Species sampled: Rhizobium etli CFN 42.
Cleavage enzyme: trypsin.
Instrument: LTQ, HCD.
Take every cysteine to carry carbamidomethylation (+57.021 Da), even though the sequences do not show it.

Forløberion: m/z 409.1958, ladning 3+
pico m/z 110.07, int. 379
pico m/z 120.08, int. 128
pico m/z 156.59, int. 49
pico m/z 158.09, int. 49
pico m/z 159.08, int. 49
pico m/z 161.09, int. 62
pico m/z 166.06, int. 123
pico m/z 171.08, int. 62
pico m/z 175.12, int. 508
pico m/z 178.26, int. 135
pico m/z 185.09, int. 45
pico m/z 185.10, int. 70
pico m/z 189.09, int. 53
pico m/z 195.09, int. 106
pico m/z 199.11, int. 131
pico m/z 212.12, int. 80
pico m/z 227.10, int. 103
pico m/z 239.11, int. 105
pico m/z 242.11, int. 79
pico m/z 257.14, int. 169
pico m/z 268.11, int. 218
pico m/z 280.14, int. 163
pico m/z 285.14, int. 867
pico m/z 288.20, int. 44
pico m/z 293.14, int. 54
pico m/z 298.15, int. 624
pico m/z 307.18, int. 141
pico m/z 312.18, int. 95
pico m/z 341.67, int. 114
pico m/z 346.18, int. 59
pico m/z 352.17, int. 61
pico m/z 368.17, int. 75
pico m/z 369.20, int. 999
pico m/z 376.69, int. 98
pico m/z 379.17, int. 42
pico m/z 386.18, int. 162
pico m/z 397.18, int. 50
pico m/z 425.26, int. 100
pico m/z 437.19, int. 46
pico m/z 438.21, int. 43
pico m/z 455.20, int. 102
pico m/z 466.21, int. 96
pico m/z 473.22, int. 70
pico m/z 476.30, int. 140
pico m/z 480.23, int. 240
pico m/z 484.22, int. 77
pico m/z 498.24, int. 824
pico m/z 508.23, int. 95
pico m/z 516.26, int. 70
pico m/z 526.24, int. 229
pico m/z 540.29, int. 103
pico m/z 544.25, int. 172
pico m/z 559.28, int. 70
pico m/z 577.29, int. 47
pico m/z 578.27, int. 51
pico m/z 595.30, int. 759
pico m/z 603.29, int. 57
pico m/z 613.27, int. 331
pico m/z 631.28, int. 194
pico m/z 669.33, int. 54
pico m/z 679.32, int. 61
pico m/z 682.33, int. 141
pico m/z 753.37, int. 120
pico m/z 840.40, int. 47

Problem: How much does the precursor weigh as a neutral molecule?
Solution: The expression (m/z − 1.00728) × 3 evaluates to 1224.566 Da.

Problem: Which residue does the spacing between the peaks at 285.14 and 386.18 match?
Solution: Peak-to-peak difference 101.04; matches threonine (T), residue mass 101.05.

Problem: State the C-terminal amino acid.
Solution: R, arginine.

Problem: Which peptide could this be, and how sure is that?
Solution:
1. FHTSASPEGHR, 0.99

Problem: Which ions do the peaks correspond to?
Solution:
m/z 110.07: imm. H
m/z 120.08: imm. F
m/z 156.59: y2++
m/z 158.09: y1-NH3
m/z 159.08: int. SA
m/z 161.09: int. TS-CO
m/z 171.08: int. TS-H2O
m/z 175.12: y1
m/z 185.09: int. SP
m/z 185.10: y3++
m/z 189.09: int. TS
m/z 195.09: int. GH
m/z 199.11: int. PE-CO
m/z 227.10: int. PE
m/z 239.11: int. HT
m/z 257.14: a2
m/z 285.14: b2
m/z 298.15: y5++
m/z 312.18: y2
m/z 341.67: y6++
m/z 352.17: y3-NH3
m/z 368.17: b3-H2O
m/z 369.20: y3
m/z 386.18: b3
m/z 397.18: int. HTSA
m/z 455.20: b4-H2O
m/z 473.22: b4
m/z 480.23: y4-H2O
m/z 498.24: y4
m/z 516.26: a5
m/z 544.25: b5
m/z 577.29: y5-H2O
m/z 578.27: y5-NH3
m/z 595.30: y5
m/z 603.29: a6
m/z 613.27: b6-H2O
m/z 631.28: b6
m/z 682.33: y6
m/z 753.37: y7
m/z 840.40: y8

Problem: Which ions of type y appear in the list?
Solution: y1, y2, y3, y4, y5, y6, y7 and y8.

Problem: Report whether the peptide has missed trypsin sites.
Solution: Missed sites: 0.